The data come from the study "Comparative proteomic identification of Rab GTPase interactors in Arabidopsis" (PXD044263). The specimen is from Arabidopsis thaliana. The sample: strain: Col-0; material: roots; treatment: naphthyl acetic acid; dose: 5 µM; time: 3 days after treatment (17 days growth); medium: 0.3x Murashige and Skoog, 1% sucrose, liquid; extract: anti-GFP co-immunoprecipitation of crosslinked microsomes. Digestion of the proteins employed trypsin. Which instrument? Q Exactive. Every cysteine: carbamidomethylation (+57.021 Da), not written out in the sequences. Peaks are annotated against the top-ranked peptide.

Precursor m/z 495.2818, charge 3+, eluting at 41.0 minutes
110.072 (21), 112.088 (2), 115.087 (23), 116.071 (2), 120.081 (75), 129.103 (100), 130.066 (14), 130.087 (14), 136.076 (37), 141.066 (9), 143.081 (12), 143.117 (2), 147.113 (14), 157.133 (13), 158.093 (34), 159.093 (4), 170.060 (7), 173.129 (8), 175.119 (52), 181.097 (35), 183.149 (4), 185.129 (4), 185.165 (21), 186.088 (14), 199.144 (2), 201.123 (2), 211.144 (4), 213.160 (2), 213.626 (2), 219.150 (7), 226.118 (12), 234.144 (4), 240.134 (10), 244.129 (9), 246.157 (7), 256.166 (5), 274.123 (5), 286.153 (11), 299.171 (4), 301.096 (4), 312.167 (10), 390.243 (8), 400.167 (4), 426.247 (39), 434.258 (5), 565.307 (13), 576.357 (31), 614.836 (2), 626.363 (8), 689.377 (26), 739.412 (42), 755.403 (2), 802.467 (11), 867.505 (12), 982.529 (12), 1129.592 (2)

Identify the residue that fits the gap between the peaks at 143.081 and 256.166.
Observed difference: 113.085. Matching residue: leucine or isoleucine (L/I). Residue mass: 113.084.

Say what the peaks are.
R-NH3 immonium at 112.09 | a_2 at 115.09 | F immonium at 120.08 | Y immonium at 136.08 | b_2 at 143.08 | AL-CO internal at 157.13 | y_1-NH3 at 158.09 | y_1 at 175.12 | AL internal at 185.13 | LV-CO internal at 185.17 | LV internal at 213.16 | DK internal at 244.13 | b_3 at 256.17 | y_3 at 390.24 | y_7²⁺ at 434.26 | y_9²⁺ at 565.31 | y_5 at 576.36 | y_10²⁺ at 614.84 | y_6 at 739.41 | y_7 at 867.51 | y_8 at 982.53 | y_9 at 1129.59

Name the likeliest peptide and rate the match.
AALVFDKYSVSKR, 99%

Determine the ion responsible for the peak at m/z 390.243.
You are looking at y_3 at m/z 390.243, which corresponds to the last 3 residues (SKR), charge 1+.